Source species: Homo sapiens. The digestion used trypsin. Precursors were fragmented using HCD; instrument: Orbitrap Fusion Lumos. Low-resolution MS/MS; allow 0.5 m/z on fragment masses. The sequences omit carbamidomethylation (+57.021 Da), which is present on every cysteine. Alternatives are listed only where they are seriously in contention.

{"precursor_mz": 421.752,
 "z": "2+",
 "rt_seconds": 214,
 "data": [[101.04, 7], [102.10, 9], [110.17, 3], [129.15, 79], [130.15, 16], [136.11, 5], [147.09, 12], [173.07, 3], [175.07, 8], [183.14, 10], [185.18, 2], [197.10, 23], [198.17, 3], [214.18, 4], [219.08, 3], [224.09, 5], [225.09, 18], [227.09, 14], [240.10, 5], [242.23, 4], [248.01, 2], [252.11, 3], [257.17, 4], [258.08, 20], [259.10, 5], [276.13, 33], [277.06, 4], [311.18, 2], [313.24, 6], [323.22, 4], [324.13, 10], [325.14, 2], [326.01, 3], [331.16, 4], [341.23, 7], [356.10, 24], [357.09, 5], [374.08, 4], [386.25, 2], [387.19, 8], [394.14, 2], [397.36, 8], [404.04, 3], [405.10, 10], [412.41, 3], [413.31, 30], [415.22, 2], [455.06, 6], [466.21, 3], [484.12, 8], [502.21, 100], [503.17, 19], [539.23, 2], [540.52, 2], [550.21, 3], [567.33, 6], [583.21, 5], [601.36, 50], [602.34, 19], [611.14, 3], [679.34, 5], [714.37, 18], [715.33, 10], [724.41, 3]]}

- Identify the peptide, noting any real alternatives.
  * KIVPEEK, probability 0.99

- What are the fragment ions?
  m/z 101.04: a1
m/z 129.15: y1-H2O
m/z 147.09: y1
m/z 214.18: a2
m/z 224.09: b2-H2O
m/z 225.09: b2-NH3
m/z 242.23: b2
m/z 258.08: y2-H2O
m/z 276.13: y2
m/z 313.24: a3
m/z 323.22: b3-H2O
m/z 324.13: b3-NH3
m/z 341.23: b3
m/z 387.19: y3-H2O
m/z 405.10: y3
m/z 484.12: y4-H2O
m/z 502.21: y4
m/z 503.17: y4 isotope
m/z 550.21: b5-NH3
m/z 567.33: b5
m/z 583.21: y5-H2O
m/z 601.36: y5
m/z 602.34: y5 isotope
m/z 679.34: b6-NH3
m/z 714.37: y6
m/z 715.33: y6 isotope

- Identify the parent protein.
  Isoform 12 of Titin (TTN, Q8WZ42-12), residues 11802 to 11808.

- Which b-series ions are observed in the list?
  b2, b3 and b5.

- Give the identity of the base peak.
  The peak at m/z 502.21 belongs to y4, i.e. the last 4 residues (PEEK), charge 1+.